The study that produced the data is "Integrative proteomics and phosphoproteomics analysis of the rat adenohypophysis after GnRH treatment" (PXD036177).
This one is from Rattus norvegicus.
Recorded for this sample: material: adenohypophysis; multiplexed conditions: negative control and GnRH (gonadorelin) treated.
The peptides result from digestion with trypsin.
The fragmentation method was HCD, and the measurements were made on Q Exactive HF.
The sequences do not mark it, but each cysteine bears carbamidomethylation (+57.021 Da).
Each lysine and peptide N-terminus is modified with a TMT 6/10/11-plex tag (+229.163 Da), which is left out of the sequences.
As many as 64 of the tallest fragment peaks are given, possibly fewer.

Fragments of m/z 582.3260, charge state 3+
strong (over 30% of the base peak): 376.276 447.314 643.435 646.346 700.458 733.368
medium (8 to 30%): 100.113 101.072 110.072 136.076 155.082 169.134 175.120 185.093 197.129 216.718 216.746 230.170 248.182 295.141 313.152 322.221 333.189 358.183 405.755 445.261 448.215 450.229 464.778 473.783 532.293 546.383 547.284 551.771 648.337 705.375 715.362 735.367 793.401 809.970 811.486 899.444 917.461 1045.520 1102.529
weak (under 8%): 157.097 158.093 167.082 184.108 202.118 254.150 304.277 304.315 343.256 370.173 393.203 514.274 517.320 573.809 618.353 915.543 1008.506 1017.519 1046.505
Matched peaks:
101.072: Imm-Q
155.082: GP internal
157.097: SP-CO internal
167.082: SP-H2O internal
169.134: PV-CO internal
185.093: SP internal
197.129: PV internal
230.170: cleaved tag
254.150: GPV internal
295.141: PSQ-H2O internal
313.152: PSQ internal
322.221: y4++
370.173: PSQG internal
376.276: y1
445.261: b3
447.314: y2
532.293: b4
546.383: y3
643.435: y4
700.458: y5
705.375: a6
715.362: b6-H2O
733.368: b6
811.486: y6-NH3
899.444: b8-H2O
915.543: y7
917.461: b8
1017.519: a9
1045.520: b9
1102.529: b10
Interpretation: SGASNSPSQGPVAK
Reliability: confident, 99%
Mods: only the fixed ones
Molecular formula: C68[13C]8H127N19[15N]2O25
Precursor error: +2.3 ppm
Matched intensity: 63%
Backbone bonds with an ion: 10 of 13
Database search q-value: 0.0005
Observed mass: 1743.956 Da
Specificity: one end was not made by the enzyme
Stretches of unproven order: S1-A3, N5-S6